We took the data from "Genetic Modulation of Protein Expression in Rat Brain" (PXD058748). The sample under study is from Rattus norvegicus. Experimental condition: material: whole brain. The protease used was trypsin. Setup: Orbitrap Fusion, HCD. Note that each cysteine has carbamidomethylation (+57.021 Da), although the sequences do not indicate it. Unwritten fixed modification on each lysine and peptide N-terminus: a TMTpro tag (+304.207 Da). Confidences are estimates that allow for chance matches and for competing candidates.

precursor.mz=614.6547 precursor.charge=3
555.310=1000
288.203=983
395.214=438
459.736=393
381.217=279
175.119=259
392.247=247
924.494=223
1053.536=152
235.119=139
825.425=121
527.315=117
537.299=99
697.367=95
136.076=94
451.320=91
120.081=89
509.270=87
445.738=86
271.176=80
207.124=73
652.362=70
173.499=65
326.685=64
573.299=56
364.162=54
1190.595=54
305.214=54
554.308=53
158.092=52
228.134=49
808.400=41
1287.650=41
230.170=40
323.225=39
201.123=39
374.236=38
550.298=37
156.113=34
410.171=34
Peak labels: {"175.12": "y1 +R", "288.20": "y2 +L", "550.30": "y4 +FD", "697.37": "y5 +F", "825.43": "y6 +Q", "924.49": "y7 +V", "1053.54": "y8 +E", "1190.60": "y9 +H", "1287.65": "y10 +P", "392.25": "b1 +S", "555.31": "b2 +Y", "652.36": "b3 +P", "395.21": "b4(2+) +H", "459.74": "b5(2+) +E", "509.27": "b6(2+) +V", "573.30": "b7(2+) +Q", "158.09": "y1-NH3", "271.18": "y2-NH3", "808.40": "y6-NH3", "537.30": "b2-H2O", "527.32": "a2", "207.12": "int PH-CO", "228.13": "int VQ", "235.12": "int PH", "364.16": "int PHE", "410.17": "int FFD", "120.08": "imm. F", "136.08": "imm. Y", "305.21": "tag ion"}
Candidate: SYPHEVQFFDLR
Certainty: 99%
Monoisotopic mass: 1840.9433 Da | Precursor mass error: -0.5 ppm | Intensity explained: 86% | Cleavages seen: 10 of 11 | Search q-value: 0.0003 | Organism: Rattus norvegicus | Neutral mass: 1840.942 Da | Order taken from the database: F9-D10